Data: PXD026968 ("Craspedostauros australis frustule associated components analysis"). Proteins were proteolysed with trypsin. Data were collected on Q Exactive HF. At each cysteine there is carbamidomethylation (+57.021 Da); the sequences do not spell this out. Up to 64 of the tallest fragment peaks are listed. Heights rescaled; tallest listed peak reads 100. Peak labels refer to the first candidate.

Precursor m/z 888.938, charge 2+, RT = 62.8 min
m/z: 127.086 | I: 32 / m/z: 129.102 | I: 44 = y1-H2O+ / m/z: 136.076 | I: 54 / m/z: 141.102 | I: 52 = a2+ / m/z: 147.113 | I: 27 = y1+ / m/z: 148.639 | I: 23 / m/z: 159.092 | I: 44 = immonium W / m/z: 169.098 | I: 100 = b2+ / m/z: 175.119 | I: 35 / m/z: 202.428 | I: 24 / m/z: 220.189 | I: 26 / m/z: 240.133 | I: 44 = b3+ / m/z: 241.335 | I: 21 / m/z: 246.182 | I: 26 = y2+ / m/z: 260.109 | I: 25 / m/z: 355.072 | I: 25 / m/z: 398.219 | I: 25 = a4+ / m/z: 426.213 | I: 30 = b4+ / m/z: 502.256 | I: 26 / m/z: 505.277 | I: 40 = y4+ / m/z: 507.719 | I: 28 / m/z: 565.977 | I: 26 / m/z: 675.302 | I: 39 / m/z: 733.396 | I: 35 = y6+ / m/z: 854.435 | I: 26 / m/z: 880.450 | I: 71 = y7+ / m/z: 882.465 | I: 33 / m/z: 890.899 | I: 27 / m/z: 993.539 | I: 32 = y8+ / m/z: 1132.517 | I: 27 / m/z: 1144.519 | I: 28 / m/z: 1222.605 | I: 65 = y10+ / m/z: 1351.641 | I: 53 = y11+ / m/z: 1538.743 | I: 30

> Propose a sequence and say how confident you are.
APAWENDLFLDCVVK
Match confidence: 99%

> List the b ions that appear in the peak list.
b2, b3 and b4.